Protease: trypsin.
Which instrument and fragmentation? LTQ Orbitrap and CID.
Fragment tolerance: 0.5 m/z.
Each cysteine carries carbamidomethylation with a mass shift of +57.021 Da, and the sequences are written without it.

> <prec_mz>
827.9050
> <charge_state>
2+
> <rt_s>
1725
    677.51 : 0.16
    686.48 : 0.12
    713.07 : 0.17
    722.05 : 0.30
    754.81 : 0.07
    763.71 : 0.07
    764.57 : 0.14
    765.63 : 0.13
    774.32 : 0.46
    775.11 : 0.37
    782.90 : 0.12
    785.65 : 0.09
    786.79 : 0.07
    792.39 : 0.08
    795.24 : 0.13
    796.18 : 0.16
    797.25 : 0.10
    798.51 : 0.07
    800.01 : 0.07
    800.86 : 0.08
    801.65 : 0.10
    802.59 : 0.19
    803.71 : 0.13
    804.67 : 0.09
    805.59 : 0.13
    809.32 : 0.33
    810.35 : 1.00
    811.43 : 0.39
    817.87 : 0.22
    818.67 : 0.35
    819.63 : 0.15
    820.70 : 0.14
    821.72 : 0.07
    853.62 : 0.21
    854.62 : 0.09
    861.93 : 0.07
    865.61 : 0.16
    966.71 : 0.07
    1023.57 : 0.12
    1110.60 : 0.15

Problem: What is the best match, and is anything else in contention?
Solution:
1) LVANM(+15.99)SGTTSSSSLQR, probability 0.99

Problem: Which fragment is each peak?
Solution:
- 818.67: prec-H2O²⁺
- 722.05: y14²⁺
- 677.51: y6
- 865.61: y8
- 1110.60: y11
- 764.57: y7
- 686.48: y13²⁺
- 1023.57: y10
- 966.71: y9

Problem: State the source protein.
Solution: Biorientation of chromosomes in cell division protein 1-like 1 (Bod1l, E9Q6J5), residues 1082 to 1097.

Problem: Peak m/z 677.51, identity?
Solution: The peak at m/z 677.51 belongs to y6, i.e. the last 6 residues (SSSLQR), charge 1+.